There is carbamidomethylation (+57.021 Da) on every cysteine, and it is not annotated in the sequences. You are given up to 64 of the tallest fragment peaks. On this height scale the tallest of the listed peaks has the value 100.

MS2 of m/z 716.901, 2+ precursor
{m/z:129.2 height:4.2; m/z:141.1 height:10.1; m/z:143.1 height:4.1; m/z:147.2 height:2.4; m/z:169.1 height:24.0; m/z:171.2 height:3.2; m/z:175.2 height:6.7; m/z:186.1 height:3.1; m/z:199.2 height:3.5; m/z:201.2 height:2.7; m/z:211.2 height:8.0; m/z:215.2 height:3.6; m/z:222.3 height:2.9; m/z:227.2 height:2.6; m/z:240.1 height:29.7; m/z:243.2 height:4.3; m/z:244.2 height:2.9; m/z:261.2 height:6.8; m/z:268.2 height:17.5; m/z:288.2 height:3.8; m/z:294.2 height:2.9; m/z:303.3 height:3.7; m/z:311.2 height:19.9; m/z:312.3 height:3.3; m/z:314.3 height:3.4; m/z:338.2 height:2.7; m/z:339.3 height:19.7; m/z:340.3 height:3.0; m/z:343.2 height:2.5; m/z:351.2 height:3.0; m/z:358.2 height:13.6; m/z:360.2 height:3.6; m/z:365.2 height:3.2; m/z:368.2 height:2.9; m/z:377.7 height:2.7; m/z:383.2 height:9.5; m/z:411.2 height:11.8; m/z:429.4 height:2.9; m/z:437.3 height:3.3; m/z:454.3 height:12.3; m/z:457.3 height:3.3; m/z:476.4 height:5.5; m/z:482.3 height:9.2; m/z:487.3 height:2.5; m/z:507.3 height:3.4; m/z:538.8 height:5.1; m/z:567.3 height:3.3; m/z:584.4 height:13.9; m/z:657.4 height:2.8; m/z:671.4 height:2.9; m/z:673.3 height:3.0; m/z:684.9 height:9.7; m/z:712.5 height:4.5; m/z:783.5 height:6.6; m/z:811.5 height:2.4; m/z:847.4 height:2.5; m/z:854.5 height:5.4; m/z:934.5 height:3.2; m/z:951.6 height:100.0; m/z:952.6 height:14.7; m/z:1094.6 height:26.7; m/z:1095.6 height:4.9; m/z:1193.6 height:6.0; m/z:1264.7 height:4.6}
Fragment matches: 175.2: y1 +R, 303.3: y3 +GA, 487.3: y5 +AL, 584.4: y6 +P, 712.5: y7 +Q, 783.5: y8 +A, 854.5: y9 +A, 951.6: y10 +P, 476.4: y10²⁺, 1094.6: y11 +E[+14.0157], 1193.6: y12 +V, 1264.7: y13 +A, 169.1: b2 +AP, 240.1: b3 +A, 339.3: b4 +V, 482.3: b5 +E[+14.0157], 567.3: y6-NH3, 934.5: y10-NH3, 222.3: b3-H2O, 141.1: a2, 311.2: a4, 454.3: a5, 952.6: y10 M+1, 1095.6: y11 M+1
Call: APAVE[+14.0157]PAAQPALGAR (very likely, 90%)
Formula: C63H105N19O19
Monoisotopic mass: 1431.7834 Da
Explained intensity: 65%
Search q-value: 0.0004
Precursor neutral mass: 1431.787 Da
Residues whose order the peaks leave open: A1-P2, A11-L12, G13-A14

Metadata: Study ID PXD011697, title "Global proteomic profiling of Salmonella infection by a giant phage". Material from Salmonella phage SPN3US was analysed. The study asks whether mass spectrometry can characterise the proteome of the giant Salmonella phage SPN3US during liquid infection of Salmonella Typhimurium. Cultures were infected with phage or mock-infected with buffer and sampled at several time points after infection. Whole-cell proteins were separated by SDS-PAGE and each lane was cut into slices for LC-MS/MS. Experimental condition: material: cells; medium: M9CA medium with glucose. The protease here was trypsin. The peptides were measured on Orbitrap Fusion Lumos. Fragment tolerance: 0.5 m/z.